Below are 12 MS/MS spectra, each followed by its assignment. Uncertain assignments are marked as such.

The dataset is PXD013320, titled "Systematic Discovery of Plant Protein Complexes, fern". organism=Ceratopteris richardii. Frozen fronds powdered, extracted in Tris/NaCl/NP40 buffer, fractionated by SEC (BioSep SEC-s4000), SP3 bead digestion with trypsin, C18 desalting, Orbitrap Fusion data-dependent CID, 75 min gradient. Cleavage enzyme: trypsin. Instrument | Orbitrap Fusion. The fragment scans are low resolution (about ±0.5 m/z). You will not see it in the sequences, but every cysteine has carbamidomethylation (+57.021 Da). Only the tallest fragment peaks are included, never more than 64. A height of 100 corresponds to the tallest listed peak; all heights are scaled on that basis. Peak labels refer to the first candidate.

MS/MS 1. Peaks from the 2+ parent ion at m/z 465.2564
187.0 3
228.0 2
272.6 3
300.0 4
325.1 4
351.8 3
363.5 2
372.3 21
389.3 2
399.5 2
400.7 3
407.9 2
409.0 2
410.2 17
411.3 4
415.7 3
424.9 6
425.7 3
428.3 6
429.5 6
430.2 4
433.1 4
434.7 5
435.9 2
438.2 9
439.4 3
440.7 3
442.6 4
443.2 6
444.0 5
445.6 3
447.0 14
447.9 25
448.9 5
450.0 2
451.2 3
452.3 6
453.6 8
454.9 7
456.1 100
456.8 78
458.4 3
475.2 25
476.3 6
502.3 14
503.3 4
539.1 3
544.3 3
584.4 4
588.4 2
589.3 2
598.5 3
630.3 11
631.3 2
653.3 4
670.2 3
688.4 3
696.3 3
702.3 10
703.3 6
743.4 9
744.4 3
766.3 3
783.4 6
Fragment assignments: {"y4": 502.3, "y5": 630.3, "y6": 743.4, "y6++": 372.3, "b2": 187.0, "b4": 428.3, "b7": 783.4, "b4-H2O": 410.2, "b6-NH3": 653.3, "precursor-H2O++": 456.1, "y4 13C": 503.3, "y5 13C": 631.3, "y6 13C": 744.4}
Top candidate: ADLQNQLK, probability 0.85
Formula: C39H68N12O14
Matched intensity: 38%

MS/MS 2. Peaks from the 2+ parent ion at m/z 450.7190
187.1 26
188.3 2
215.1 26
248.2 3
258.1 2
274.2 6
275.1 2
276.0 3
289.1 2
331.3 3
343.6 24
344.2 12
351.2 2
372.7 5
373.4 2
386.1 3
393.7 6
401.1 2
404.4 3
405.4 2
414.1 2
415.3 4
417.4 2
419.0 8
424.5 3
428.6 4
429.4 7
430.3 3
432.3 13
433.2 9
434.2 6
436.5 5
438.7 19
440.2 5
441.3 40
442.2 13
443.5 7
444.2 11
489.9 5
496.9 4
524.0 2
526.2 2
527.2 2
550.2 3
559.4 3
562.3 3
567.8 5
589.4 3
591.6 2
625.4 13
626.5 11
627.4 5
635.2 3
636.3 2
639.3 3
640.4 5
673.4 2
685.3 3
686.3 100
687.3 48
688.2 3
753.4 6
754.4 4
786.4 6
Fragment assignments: no ion series assigned
Top candidate: unidentified

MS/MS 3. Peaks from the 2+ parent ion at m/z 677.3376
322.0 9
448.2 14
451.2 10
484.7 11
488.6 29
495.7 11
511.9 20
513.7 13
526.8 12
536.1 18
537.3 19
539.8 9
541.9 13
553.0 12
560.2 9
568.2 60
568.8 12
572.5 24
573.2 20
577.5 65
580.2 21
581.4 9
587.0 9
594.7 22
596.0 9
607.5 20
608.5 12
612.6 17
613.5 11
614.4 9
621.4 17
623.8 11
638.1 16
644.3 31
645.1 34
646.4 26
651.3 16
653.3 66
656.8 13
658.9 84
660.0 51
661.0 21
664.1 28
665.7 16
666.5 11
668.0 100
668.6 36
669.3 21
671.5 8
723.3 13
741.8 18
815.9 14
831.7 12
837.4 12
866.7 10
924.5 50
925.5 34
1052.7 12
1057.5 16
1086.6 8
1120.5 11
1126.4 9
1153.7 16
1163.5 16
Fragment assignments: {"y4": 448.2, "y6": 723.3, "y7": 837.4, "y8": 924.5, "y9++": 526.8, "y10": 1153.7, "y10++": 577.5, "b10": 1120.5, "precursor-H2O++": 668.0, "y8 13C": 925.5}
Top candidate: LSTQSNM[Oxidation]QTISK, probability 0.90
Formula: C54H96N16O22S
Matched intensity: 24%

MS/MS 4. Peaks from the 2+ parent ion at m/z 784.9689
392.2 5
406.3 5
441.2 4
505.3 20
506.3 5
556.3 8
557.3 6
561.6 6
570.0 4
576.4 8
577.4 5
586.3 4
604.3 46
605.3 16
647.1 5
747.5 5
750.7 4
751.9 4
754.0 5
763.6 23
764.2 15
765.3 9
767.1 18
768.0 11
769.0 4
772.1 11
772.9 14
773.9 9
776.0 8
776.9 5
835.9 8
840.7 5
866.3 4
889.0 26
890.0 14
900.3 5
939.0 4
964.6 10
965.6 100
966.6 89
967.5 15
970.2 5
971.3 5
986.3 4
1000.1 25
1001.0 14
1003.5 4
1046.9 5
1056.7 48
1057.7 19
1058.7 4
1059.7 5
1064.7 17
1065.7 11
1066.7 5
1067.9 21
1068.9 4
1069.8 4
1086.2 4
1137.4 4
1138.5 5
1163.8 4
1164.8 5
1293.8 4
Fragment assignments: {"y9": 965.6, "y10": 1064.7, "y11": 1163.8, "y12++": 647.1, "b3": 406.3, "b4": 505.3, "b5": 604.3, "b5-H2O": 586.3, "a5": 576.4, "precursor-H2O++": 776.0, "b4 13C": 506.3, "b5 13C": 605.3, "y10 13C": 1065.7}
Top candidate: LYEVVPPILLDLGK, probability 0.65

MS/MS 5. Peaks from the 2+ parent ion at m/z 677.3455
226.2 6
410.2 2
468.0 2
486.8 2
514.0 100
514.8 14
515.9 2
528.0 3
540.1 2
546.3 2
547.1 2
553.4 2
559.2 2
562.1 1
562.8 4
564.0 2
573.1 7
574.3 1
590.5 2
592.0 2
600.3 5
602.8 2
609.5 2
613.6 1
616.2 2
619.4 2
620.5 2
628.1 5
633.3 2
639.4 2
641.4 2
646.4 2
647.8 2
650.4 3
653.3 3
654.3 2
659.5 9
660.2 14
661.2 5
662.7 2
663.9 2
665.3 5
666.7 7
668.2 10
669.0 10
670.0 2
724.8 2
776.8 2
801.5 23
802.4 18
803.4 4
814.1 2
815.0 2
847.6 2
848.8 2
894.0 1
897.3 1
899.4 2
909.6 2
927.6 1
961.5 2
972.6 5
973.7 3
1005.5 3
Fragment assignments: no ion series assigned
Top candidate: unidentified

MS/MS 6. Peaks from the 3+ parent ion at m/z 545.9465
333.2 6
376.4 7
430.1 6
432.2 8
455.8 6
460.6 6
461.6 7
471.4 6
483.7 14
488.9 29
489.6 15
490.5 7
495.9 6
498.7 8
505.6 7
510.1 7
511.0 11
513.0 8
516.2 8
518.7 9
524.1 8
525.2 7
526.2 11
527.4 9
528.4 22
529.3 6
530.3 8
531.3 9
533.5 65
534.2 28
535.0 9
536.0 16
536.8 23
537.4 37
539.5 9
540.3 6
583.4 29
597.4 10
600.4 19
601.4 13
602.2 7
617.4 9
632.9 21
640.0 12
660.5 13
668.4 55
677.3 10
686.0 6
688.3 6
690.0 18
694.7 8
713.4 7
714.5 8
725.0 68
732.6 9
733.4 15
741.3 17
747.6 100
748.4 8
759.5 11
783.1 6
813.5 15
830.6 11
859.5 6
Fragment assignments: {"y5": 597.4, "y9++": 518.7, "y10++": 583.4, "y11++": 632.9, "y13++": 690.0, "y14++": 747.6, "y15++": 783.1, "b6": 471.4, "b7": 600.4, "b8": 714.5}
Top candidate: AADGGVENIVIGMPHR, probability 0.85
Formula: C69H114N22O22S
Matched intensity: 23%

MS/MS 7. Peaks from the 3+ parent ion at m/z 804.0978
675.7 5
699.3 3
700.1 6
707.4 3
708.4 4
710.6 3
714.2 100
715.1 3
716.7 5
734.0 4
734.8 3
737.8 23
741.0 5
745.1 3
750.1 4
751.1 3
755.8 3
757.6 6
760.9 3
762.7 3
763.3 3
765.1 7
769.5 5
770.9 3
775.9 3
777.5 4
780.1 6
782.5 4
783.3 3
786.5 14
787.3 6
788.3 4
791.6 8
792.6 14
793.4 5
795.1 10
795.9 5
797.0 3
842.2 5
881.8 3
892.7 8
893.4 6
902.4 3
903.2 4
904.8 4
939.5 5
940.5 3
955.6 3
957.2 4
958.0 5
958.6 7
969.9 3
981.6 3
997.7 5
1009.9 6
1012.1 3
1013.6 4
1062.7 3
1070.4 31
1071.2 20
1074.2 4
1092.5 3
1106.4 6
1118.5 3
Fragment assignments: no ion series assigned
Top candidate: unassigned

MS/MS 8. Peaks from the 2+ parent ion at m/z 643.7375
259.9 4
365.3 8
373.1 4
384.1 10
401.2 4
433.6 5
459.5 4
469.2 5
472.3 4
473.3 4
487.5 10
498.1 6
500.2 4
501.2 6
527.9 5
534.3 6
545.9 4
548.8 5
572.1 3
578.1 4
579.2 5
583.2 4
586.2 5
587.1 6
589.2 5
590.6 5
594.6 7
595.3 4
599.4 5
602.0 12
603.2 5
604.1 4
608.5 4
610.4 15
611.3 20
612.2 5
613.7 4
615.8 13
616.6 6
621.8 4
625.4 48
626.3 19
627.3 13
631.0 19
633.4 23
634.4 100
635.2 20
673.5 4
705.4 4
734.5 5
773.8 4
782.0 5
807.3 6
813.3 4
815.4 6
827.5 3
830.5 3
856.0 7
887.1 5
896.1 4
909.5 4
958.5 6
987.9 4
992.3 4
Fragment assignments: no ion series assigned
Top candidate: not identified

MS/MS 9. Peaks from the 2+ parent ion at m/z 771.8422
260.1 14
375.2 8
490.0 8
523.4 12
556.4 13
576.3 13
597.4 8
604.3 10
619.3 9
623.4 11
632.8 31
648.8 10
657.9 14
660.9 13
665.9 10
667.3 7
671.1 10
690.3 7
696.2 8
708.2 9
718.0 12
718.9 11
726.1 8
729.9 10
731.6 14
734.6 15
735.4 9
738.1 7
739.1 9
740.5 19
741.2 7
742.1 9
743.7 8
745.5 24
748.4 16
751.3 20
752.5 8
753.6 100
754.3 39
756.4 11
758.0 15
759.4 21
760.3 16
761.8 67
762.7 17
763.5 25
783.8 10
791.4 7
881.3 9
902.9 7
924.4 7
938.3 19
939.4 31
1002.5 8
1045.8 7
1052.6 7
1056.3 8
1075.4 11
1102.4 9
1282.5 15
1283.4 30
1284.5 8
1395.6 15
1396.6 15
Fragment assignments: no ion series assigned
Top candidate: not identified

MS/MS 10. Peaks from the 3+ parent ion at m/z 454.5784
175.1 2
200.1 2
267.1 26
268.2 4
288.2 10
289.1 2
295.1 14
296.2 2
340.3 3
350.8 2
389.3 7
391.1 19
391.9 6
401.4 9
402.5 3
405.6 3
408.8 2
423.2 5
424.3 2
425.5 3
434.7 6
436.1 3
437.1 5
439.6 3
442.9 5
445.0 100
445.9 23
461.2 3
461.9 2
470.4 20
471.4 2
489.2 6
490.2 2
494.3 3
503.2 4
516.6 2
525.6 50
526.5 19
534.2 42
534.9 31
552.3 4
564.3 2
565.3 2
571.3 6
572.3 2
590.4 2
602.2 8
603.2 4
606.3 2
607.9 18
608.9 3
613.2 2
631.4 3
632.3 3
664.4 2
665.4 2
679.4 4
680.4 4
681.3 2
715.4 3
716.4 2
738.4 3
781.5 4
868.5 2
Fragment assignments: {"y5": 571.3, "y7": 781.5, "y7++": 391.1, "y8": 868.5, "y8++": 434.7, "y9++": 470.4, "y10++": 534.2, "y11++": 607.9, "b2": 295.1, "b3": 423.2, "b4": 494.3, "b5-NH3": 564.3, "a2": 267.1, "y10-H2O++ or y10-NH3++": 525.6, "y5 13C": 572.3}
Top candidate: FFQASPISHISK, probability 0.90
Formula: C64H96N16O17
Matched intensity: 40%

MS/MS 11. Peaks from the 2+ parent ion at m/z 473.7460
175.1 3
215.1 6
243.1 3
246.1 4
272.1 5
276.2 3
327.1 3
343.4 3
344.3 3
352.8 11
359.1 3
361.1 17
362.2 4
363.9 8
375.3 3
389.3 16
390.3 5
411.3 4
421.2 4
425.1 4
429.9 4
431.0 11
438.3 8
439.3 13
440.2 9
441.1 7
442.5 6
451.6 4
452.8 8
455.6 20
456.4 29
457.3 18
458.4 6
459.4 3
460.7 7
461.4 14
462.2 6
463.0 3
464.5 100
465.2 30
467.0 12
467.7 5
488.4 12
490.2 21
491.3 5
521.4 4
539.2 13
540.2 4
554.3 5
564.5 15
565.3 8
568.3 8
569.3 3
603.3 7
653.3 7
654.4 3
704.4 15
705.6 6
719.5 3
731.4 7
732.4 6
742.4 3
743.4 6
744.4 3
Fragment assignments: {"y1": 175.1, "y2": 246.1, "y3": 361.1, "y4": 490.2, "y5": 603.3, "y6": 704.4, "y6++": 352.8, "b2": 243.1, "b4-H2O": 439.3, "b5-H2O": 568.3, "precursor-H2O++": 464.5, "y3 13C": 362.2, "y4 13C": 491.3, "b5-H2O 13C": 569.3, "y6 13C": 705.6}
Top candidate: ELTLEDAR, probability 0.90
Formula: C39H67N11O16
Matched intensity: 37%

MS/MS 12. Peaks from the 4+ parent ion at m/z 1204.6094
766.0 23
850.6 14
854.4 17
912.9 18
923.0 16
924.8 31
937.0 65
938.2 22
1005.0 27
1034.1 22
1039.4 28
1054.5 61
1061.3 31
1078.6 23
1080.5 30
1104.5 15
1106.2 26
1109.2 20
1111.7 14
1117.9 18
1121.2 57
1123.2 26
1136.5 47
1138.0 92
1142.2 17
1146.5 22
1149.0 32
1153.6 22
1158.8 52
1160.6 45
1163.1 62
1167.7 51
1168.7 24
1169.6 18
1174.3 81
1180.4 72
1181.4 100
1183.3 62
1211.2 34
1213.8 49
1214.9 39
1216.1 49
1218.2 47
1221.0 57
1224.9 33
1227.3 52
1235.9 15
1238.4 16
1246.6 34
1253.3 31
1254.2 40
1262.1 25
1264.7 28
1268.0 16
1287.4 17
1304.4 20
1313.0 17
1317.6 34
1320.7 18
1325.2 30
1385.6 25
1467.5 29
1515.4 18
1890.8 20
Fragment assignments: no ion series assigned
Top candidate: no confident match